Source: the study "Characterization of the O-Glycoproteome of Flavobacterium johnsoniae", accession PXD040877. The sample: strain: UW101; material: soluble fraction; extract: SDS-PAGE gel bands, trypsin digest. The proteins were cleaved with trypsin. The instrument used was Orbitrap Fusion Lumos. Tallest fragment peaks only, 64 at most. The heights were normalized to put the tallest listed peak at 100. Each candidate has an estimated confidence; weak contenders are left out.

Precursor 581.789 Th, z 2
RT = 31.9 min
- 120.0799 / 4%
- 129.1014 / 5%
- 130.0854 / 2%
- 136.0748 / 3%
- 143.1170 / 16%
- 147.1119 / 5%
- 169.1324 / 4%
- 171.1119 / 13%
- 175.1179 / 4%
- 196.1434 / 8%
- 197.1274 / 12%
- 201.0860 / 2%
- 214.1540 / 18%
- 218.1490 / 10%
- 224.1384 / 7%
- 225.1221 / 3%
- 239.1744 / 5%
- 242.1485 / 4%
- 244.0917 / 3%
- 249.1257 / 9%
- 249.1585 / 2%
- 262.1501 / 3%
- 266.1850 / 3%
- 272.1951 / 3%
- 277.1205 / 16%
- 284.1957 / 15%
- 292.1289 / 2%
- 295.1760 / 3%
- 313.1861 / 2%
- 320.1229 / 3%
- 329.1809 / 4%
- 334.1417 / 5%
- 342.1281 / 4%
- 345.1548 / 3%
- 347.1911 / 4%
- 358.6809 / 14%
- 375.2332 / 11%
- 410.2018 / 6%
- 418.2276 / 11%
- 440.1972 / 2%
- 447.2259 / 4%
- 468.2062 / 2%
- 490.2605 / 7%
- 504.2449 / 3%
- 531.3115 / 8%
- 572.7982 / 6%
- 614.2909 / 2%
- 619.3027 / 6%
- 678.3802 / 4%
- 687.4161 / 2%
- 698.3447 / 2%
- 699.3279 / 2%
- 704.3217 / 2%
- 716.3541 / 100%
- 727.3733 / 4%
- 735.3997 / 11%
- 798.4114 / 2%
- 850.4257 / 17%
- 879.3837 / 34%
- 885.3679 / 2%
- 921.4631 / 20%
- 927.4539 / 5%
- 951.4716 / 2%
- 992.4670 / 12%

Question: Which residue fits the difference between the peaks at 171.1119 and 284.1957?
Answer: The spacing of 113.0838 matches leucine or isoleucine (L/I), whose residue mass is 113.0841.

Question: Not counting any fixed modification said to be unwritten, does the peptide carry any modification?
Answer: Yes, the peptide has dioxidation on M4.

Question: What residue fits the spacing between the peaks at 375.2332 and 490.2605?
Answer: The residue matching the gap of 115.0273 is aspartate (D), residue mass 115.0269.

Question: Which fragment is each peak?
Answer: 716.3541 (y(6)); 879.3837 (y(7)); 143.1170 (a(2)); 277.1205 (internal LM(+31.99)); 284.1957 (b(3)); 358.6809 (y(6)^2+); 171.1119 (b(2)); 992.4670 (y(8)); 375.2332 (y(3)); 249.1257 (internal LM(+31.99)-CO); 490.2605 (y(4)); 619.3027 (y(5)); 175.1179 (y(1)); 447.2259 (b(4)); 342.1281 (internal PED); 262.1501 (y(2)); 266.1850 (b(3)-H2O); 698.3447 (y(6)-H2O); 440.1972 (y(7)^2+); 699.3279 (y(6)-NH3)

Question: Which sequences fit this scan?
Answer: GLLM(+31.99)PEDISR
Probability correct: 90%
Could also be: none close

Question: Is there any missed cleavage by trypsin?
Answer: No site was missed.

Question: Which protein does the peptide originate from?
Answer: Glutamate synthase [NADPH] large chain (Fjoh_2161, A5FHX7), residues 213 to 222.

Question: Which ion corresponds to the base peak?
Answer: It is y(6) at m/z 716.3541: the last 6 residues (PEDISR), charge 1+.

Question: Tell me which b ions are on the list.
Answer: b2, b3 and b4.